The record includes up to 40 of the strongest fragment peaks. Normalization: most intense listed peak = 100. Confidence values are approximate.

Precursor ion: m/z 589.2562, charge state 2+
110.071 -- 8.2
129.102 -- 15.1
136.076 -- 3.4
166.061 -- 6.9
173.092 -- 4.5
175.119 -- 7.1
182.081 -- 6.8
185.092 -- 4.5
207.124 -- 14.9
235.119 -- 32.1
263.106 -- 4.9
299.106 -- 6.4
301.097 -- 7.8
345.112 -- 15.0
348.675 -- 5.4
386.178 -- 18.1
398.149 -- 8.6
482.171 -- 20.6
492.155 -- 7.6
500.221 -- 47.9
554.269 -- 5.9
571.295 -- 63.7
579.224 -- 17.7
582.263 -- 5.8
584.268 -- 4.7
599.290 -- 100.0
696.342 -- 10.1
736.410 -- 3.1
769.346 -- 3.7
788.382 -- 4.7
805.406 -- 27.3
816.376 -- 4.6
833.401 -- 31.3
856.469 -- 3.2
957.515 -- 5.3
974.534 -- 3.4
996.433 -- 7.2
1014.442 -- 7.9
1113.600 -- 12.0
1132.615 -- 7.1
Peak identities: 182.081: y1 +Y; 345.112: y2 +M[Dioxidation]; 482.171: y3 +H; 579.224: y4 +P; 386.178: b3 +RND; 500.221: b4 +N; 599.290: b5 +V; 696.342: b6 +P; 348.675: b6++; 833.401: b7 +H; 996.433: b8 +M[Dioxidation]; 582.263: b5-NH3; 816.376: b7-NH3; 571.295: a5; 805.406: a7; 207.124: int PH-CO; 235.119: int PH; 301.097: int HM[Dioxidation]; 398.149: int PHM[Dioxidation]; 110.071: imm H; 136.076: imm Y
Sequences that fit:
* RNDNVPHM[Dioxidation]Y	probable, 90%
Modified residues: dioxidation on M8
Elemental formula: C48H72N16O17S
Mass error: -0.3 ppm
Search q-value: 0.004
Source protein: Cytochrome b-c1 complex subunit 1, mitochondrial (ucr-1, P98080)
Position in protein: 266-274
Protein's organism: Caenorhabditis elegans

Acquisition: The analysed material came from Caenorhabditis elegans. Experimental condition: strain: syp-4::ha(ie29); gfp::cosa-1(meIs8); genotype: HA-tagged SYP-4, GFP-tagged COSA-1; material: meiotic nuclei from germline; time: young adult (48 hours after L1); medium: peptone-enriched nematode growth medium with E. coli OP50; treatment: bait: anti-HA antibody (SYP-4::HA); extract: anti-HA immunoprecipitation, in-gel digestion. Digestion enzyme: chymotrypsin.